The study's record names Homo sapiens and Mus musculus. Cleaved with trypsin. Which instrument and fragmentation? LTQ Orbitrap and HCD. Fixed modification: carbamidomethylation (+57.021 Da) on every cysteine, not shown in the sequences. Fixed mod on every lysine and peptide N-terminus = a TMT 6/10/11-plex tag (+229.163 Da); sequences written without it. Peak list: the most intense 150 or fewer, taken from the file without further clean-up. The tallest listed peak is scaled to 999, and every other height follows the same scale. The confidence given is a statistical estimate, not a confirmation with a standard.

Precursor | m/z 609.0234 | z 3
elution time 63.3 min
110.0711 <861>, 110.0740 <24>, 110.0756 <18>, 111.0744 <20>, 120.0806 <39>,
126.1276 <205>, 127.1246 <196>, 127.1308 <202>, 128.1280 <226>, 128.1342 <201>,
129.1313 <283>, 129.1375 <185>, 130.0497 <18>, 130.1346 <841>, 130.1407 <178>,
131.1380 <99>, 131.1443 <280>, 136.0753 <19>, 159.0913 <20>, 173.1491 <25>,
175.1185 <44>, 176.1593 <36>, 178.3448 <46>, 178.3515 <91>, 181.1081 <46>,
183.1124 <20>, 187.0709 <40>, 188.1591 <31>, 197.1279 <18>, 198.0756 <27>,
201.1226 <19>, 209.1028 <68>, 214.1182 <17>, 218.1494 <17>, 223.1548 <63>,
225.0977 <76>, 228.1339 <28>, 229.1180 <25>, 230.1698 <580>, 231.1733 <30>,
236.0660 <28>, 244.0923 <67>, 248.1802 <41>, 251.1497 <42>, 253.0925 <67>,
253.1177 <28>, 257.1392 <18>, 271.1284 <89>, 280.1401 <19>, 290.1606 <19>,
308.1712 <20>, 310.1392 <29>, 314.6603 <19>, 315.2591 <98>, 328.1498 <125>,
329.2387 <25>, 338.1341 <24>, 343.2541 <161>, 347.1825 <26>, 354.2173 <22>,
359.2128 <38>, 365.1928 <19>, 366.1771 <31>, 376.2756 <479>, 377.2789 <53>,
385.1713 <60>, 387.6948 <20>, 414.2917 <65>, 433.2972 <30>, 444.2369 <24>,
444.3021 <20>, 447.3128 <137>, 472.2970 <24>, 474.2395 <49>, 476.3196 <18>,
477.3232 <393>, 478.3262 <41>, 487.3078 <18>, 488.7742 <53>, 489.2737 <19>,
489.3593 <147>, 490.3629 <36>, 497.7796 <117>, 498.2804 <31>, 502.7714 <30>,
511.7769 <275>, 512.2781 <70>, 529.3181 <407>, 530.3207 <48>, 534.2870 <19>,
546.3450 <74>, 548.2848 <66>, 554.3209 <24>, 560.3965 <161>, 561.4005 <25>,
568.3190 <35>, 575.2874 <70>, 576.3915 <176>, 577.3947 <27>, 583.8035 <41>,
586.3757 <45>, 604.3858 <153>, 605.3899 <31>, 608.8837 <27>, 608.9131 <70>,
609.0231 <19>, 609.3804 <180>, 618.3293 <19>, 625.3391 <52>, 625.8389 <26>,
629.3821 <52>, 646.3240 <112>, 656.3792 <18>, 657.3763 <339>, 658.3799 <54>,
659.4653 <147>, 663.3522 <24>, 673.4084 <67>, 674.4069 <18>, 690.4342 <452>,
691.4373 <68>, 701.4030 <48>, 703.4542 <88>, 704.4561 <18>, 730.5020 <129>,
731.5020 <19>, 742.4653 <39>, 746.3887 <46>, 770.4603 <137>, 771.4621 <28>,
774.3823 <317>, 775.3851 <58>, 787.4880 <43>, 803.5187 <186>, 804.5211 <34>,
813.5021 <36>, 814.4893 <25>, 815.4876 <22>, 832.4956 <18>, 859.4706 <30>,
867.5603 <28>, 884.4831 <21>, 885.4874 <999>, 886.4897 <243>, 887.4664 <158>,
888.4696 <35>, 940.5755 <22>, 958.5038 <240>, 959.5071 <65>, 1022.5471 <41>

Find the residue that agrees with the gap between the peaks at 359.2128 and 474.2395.
Observed 115.0267, residue mass 115.0269, matched to aspartate (D).

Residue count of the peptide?
13 residues long.

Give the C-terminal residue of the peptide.
Lysine, K.

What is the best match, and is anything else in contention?
  EDTAQLAHAVLAK (confidence 99%)

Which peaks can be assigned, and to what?
* 110.0711 = imm. H
* 130.1346 = tag reporter
* 230.1698 = whole tag
* 376.2756 = y1
* 774.3823 = b5
* 129.1313 = tag reporter
* 131.1443 = tag reporter
* 958.5038 = b7
* 128.1280 = tag reporter
* 126.1276 = tag reporter
* 127.1308 = tag reporter
* 128.1342 = tag reporter
* 127.1246 = tag reporter
* 129.1375 = tag reporter
* 130.1407 = tag reporter
* 560.3965 = y3
* 887.4664 = b6
* 659.4653 = y4
* 447.3128 = y2
* 730.5020 = y5
* 646.3240 = b4
* 131.1380 = tag reporter
* 575.2874 = b3
* 548.2848 = b8++
* 959.5071 = b7 isotope
* 775.3851 = b5 isotope
* 377.2789 = y1 isotope
* 474.2395 = b2
* 746.3887 = a5
* 583.8035 = b9++
* 359.2128 = b1
* 888.4696 = b6 isotope
* 859.4706 = a6
* 231.1733 = whole tag isotope
* 867.5603 = y6
* 561.4005 = y3 isotope
* 111.0744 = imm. H isotope
* 308.1712 = int(HAV)
* 609.0231 = precursor+++
* 731.5020 = y5 isotope
* 618.3293 = a4
* 280.1401 = int(AHA)

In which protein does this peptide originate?
Syntaxin-binding protein 2 (STXBP2, Q15833, Homo sapiens), residues 196 to 208; it is shared, with other genes numbering 1.

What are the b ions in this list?
b1, b2, b3, b4, b5, b6, b7, b8 and b9.

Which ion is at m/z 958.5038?
m/z 958.5038 represents b7, namely the first 7 residues (EDTAQLA), charge 1+.

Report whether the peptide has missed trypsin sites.
No missed cleavages.